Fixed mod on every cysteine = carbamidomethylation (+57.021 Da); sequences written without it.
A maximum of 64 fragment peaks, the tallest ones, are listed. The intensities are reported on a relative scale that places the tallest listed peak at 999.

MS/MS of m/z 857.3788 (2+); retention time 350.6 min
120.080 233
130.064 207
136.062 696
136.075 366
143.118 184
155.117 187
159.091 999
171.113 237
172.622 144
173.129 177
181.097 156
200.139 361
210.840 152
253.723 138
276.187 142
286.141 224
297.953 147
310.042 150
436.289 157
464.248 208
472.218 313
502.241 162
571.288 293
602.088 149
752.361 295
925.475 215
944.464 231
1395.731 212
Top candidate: YM(+15.99)M(+15.99)WFQRHEEPK
Confidence: tentative, 60%
Ions assigned:
159.091 → immonium W
136.075 → immonium Y
120.080 → immonium F
502.241 → y4

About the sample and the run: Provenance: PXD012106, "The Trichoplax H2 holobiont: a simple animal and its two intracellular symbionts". Organism(s): Trichoplax sp. H2. Enzymatic digestion was performed using trypsin. The measurements used Q Exactive as the mass spectrometer and HCD for fragmentation.